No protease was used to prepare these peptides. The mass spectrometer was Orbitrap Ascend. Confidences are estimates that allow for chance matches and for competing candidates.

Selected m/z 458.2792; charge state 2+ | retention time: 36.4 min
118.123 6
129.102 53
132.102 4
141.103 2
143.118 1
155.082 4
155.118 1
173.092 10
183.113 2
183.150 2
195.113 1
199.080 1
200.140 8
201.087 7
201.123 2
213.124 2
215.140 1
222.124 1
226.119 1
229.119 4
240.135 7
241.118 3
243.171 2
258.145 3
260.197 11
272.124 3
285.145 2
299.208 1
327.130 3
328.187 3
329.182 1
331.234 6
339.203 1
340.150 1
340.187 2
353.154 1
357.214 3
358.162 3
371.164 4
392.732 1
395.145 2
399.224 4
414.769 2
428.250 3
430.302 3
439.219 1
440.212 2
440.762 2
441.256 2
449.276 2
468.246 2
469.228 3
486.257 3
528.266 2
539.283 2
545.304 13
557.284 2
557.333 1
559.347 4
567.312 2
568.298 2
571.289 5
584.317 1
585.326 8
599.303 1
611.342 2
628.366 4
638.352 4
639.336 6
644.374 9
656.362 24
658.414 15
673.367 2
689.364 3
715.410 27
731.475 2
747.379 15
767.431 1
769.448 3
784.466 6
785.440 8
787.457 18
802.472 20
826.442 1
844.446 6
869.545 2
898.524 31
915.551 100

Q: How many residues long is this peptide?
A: Residue count: 8.

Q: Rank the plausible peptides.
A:
1) KEVEVAKL (prob. 0.99)

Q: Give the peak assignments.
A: 915.55 = parent; 656.36 = b6; 787.46 = y7; 658.41 = y6; 260.20 = y2; 585.33 = b5; 240.14 = b2-H2O; 331.23 = y3; 639.34 = b6-NH3; 638.35 = b6-H2O; 628.37 = a6; 399.22 = internal VEVA; 559.35 = y5; 132.10 = y1; 430.30 = y4; 769.45 = y7-H2O; 328.19 = internal VEV; 357.21 = b3; 258.15 = b2; 358.16 = internal EVE; 469.23 = b4-NH3; 241.12 = b2-NH3; 428.25 = internal EVAK; 486.26 = b4; 449.28 = parent-H2O 2+; 568.30 = b5-NH3; 243.17 = y2-NH3; 340.19 = b3-NH3; 468.25 = b4-H2O; 567.31 = b5-H2O; 339.20 = b3-H2O; 557.33 = a5; 340.15 = internal EVE-H2O; 299.21 = internal VAK; 392.73 = b7 2+; 767.43 = b7-NH3

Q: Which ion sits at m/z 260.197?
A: Ion: y2. m/z: 260.197. Corresponds to the last 2 residues (KL), charge 1+.